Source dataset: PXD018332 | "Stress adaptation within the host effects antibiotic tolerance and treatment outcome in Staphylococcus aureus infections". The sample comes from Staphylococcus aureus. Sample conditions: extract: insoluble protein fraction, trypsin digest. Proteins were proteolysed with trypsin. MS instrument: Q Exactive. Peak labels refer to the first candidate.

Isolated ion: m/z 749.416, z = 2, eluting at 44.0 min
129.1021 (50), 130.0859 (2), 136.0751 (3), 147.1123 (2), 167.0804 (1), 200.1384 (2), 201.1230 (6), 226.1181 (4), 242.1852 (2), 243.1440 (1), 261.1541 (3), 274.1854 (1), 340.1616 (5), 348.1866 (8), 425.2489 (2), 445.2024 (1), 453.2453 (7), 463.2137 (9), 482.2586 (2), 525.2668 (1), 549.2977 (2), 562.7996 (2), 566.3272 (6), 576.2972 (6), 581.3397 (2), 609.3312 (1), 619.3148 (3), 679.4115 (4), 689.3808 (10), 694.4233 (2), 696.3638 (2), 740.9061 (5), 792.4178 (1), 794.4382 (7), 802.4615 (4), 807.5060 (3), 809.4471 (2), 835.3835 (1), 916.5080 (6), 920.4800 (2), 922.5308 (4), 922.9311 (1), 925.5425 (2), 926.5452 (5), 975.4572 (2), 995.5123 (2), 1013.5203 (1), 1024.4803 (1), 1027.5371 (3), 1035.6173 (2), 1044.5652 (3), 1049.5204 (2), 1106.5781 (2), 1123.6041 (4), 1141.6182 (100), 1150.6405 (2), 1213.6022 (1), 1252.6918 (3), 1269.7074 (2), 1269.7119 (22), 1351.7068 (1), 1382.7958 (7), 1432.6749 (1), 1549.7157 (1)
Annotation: 147.1123 y1 | 261.1541 y2 | 348.1866 y3 | 463.2137 y4 | 576.2972 y5 | 689.3808 y6 | 802.4615 y7 | 916.5080 y8 | 1044.5652 y9 | 1141.6182 y10 | 1269.7119 y11 | 1382.7958 y12 | 696.3638 b6 | 809.4471 b7 | 922.5308 b8 | 1035.6173 b9 | 1150.6405 b10 | 1351.7068 b12 | 129.1021 y1-H2O | 130.0859 y1-NH3 | 243.1440 y2-H2O | 445.2024 y4-H2O | 1027.5371 y9-NH3 | 1123.6041 y10-H2O | 562.7996 y10-NH3++ | 1252.6918 y11-NH3 | 792.4178 b7-NH3 | 201.1230 a2 | 740.9061 prec-NH3++ | 226.1181 PQ internal | 242.1852 IK internal | 340.1616 PQN internal | 453.2453 PQNI internal | 566.3272 PQNIL internal | 679.4115 PQNILI internal
Plausible peptides:
1. DIKPQNILIDSNK - confident
PTMs: none | Molecular formula: C65H112N18O22 | Share of listed intensity explained: 83% | Bonds covered: 12 of 12 | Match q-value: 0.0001 | Order not shown by the fragments: none
Probably mixed in: AKPSTLTDGYYETSIHSFTK (3+), giving 200.1384 b2 | 482.2586 y4 | 619.3148 y5 | 920.4800 y8 | 1049.5204 y9 | 1432.6749 y12